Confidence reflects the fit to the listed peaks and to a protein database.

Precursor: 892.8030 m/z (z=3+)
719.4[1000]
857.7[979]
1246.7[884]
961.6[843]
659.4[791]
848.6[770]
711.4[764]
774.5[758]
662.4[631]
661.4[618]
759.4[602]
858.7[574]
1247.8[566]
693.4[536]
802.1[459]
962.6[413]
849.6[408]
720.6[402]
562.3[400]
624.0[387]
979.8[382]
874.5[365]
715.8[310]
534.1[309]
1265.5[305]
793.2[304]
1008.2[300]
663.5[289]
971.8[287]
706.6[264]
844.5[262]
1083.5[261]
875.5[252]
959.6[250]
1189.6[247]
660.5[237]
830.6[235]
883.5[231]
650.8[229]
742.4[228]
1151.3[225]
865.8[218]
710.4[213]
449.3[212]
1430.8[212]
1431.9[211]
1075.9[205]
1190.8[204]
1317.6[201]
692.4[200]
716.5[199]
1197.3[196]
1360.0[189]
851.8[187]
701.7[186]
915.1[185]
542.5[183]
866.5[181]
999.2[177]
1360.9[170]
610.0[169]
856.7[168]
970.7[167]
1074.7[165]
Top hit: QC[Carbamidomethyl]RTNVPNIYAIGDIIEGPPLAHK - secure, 99%
Modifications: carbamidomethylation on C2
Chemical formula: C118H190N34O35S
Calculated monoisotopic mass: 2675.3854 Da
Mass error: +0.7 ppm
Explained intensity: 58%
Protein: Dihydrolipoyl dehydrogenase (pdhD, P21880)
Species: Bacillus subtilis
Residues whose order the peaks leave open: Q1-T4, N5-V6, P7-I9, Y10-A11, P19-A22
Peak assignments: [(719.4, "y7"), (1246.7, "y12"), (961.6, "y9"), (659.4, "b11²⁺"), (848.6, "y8"), (711.4, "y20³⁺"), (662.4, "y6"), (759.4, "b6"), (1247.8, "y12+i"), (802.1, "b14²⁺"), (962.6, "y9+i"), (849.6, "y8+i"), (720.6, "y7+i"), (624.0, "y12²⁺ or b10²⁺"), (979.8, "b17²⁺"), (715.8, "b12²⁺ or y14²⁺"), (1265.5, "b23²⁺"), (1008.2, "b18²⁺"), (663.5, "y6+i"), (1083.5, "b9"), (959.6, "y18²⁺"), (1189.6, "y11"), (830.6, "y8-H2O"), (742.4, "b6-NH3"), (1430.8, "y14 or b12"), (1190.8, "y11+i"), (1317.6, "b11"), (1197.3, "b22²⁺"), (915.1, "b16²⁺"), (542.5, "b9²⁺"), (999.2, "b18-H2O²⁺"), (970.7, "b17-H2O²⁺ or b8"), (1074.7, "y10")]

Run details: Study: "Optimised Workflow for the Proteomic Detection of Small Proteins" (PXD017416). The sample was sourced from Bacillus subtilis subsp. subtilis str. 168. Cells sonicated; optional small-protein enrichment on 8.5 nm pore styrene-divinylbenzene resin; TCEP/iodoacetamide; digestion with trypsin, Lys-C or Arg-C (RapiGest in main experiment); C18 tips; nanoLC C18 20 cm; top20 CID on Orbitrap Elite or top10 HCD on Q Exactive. The proteins underwent trypsin digestion. Tandem mass spectra were obtained by CID. Fragments were measured at unit resolution, so match them within 0.5 m/z.